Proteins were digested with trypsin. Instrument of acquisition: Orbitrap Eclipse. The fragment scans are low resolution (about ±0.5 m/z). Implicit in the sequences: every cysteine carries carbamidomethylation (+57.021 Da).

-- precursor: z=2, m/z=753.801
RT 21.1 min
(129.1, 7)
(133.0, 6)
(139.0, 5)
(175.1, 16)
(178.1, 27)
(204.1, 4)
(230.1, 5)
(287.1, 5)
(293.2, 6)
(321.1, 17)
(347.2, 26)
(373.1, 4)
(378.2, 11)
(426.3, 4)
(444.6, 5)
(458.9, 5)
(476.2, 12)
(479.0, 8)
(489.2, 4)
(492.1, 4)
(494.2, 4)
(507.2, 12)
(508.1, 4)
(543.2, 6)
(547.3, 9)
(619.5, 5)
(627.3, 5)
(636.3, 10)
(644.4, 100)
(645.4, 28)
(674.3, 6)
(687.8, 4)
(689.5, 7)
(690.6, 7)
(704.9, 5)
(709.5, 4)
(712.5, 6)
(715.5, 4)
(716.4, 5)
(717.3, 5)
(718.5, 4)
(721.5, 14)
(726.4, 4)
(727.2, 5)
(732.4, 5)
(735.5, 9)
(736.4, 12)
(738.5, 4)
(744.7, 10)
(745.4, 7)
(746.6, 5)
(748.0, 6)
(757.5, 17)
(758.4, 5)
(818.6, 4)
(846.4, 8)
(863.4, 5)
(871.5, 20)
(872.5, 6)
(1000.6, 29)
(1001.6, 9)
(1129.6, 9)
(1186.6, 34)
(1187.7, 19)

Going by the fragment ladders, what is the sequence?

The uncharged mass of the precursor at m/z 753.801 (2+) is 1505.587 Da.

y ladder, starting at 19.018 for water plus a proton, read from the C-terminus:
y1 175.1: +156.1 = R
y3 347.2: +172.1 = possibly A + T, or D + G (order not shown)
y4 476.2: +129.0 = E
y5 547.3: +71.1 = A
y6 644.4: +97.1 = P
y7 757.5: +113.1 = L/I
y8 871.5: +114.0 = N
y9 1000.6: +129.1 = E
y10 1129.6: +129.0 = E
y11 1186.6: +57.0 = G
Going from the last y ion to the whole peptide (MH+): 320.0 = perhaps C(+57.02) + C(+57.02)

Starting from a proton (1.007), the b series reads from the N-terminus:
b2 321.1: +320.1 = perhaps C(+57.02) + C(+57.02)
b3 378.2: +57.1 = G
b4 507.2: +129.0 = E
b5 636.3: +129.1 = E
b7 863.4: +227.1 = possibly A + R, or K/Q + V, or L/I + N (order not shown)

Sequence with mass gaps: <gap 320.1>GEENLPAE<gap 172.1>R. I and L are not distinguished.

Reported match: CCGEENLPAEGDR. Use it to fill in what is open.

320.1: C(cam)C(cam), 320.061 by calculation
172.1: GD, 172.048 by calculation
Whole peptide: calculated 1505.587 Da, measured 1505.587.

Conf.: near certain, 99%
Ions assigned: y6 at 644.4, y11 at 1186.6, y9 at 1000.6, y6 isotope at 645.4, y3 at 347.2, y8 at 871.5, y11 isotope at 1187.7, y7 at 757.5, b2 at 321.1, y1 at 175.1, y4 at 476.2, b4 at 507.2, b3 at 378.2, b5 at 636.3, precursor-H2O++ at 744.7, y9 isotope at 1001.6, y5 at 547.3, y10 at 1129.6, b7-NH3 at 846.4, y8 isotope at 872.5, a2 at 293.2, y7 isotope at 758.4, y6-NH3 at 627.3, b7 at 863.4, b6-H2O at 732.4, b4 isotope at 508.1, b4-H2O at 489.2